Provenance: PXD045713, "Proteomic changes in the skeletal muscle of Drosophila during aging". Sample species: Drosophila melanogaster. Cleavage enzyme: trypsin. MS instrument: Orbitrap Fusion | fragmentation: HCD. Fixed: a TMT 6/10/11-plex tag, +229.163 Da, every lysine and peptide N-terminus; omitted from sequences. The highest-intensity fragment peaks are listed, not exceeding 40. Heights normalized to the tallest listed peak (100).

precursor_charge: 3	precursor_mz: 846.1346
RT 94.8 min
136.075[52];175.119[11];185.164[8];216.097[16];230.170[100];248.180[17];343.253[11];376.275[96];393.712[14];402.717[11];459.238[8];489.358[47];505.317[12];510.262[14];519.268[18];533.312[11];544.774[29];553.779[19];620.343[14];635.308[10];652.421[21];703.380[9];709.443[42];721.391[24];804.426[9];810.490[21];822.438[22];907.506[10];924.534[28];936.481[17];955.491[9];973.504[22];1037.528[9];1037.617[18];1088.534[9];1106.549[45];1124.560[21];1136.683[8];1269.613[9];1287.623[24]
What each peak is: 376.275 [y1] | 489.358 [y2] | 652.421 [y3] | 709.443 [y4] | 810.490 [y5] | 924.534 [y6] | 1037.617 [y7] | 1136.683 [y8] | 533.312 [b3] | 620.343 [b4] | 721.391 [b5] | 822.438 [b6] | 936.481 [b7] | 1037.528 [b8] | 1124.560 [b9] | 1287.623 [b10] | 907.506 [y6-NH3] | 703.380 [b5-H2O] | 804.426 [b6-H2O] | 1106.549 [b9-H2O] | 1269.613 [b10-H2O] | 505.317 [a3] | 216.097 [int. TN] | 136.075 [Y immonium] | 230.170 [cleaved tag]
Possible peptides:
1. TTTSTTNTSYIVLNTGYLK: firm, 99%
Mods: only the fixed ones
Molecular formula: C107[13C]8H188N24[15N]2O37
Explained intensity: 76%
Bond coverage: 16 of 18
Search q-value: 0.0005
Taxon: Drosophila melanogaster
Observed mass: 2535.382 Da
Residues the ladder does not order: T1-T3